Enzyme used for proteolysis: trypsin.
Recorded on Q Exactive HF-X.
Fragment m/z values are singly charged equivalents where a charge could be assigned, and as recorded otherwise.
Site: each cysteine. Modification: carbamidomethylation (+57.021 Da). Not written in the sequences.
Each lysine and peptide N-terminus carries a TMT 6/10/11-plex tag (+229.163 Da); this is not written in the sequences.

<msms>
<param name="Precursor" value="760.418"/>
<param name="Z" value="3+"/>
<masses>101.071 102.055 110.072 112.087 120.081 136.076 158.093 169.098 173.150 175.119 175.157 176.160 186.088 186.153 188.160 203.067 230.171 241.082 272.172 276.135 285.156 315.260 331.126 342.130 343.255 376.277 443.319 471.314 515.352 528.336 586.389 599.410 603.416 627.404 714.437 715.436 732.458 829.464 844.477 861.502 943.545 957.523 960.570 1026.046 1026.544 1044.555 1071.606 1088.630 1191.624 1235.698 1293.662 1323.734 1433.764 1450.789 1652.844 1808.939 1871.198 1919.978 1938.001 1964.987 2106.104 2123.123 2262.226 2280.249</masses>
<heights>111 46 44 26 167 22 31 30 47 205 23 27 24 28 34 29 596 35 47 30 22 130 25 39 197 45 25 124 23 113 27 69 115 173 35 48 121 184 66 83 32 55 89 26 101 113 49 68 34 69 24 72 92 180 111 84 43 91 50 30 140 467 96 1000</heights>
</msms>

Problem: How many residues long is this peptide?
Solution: 16 residues long.

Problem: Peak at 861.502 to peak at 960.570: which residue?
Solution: The residue mass of valine (V) is 99.068, which matches the gap of 99.068.

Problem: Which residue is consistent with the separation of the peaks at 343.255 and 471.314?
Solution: The two peaks differ by 128.059; this matches glutamine (Q), residue mass 128.059.

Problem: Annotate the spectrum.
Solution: 101.071 is imm(Q), 102.055 is imm(E), 112.087 is imm(R-NH3), 120.081 is imm(F), 158.093 is y1-NH3, 175.119 is y1, 186.088 is int QG, 203.067 is int SD, 230.171 is whole tag, 276.135 is int FQ, 285.156 is int QGV, 315.260 is a1, 331.126 is int SDQ, 343.255 is b1, 443.319 is a2, 471.314 is b2, 515.352 is y2-NH3, 528.336 is b3, 586.389 is y3-NH3, 599.410 is a4, 603.416 is y3, 627.404 is b4, 714.437 is b5, 715.436 is y4-NH3, 732.458 is y4, 829.464 is b6, 844.477 is y5-NH3, 861.502 is y5, 943.545 is y6-NH3, 957.523 is b7, 960.570 is y6, 1026.544 is b8-H2O, 1044.555 is b8, 1071.606 is y7-NH3, 1088.630 is y7, 1191.624 is b9, 1235.698 is y8, 1433.764 is y10-NH3, 1450.789 is y10, 1652.844 is y12, 1808.939 is y14, 1919.978 is y15-NH3

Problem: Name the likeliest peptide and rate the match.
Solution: LQGVSDQSFQVEEAKR (firm)

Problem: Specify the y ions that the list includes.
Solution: y1, y3, y4, y5, y6, y7, y8, y10, y12 and y14.

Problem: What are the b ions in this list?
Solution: b1, b2, b3, b4, b5, b6, b7, b8 and b9.

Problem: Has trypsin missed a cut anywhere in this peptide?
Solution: Missed sites: 1, after K15.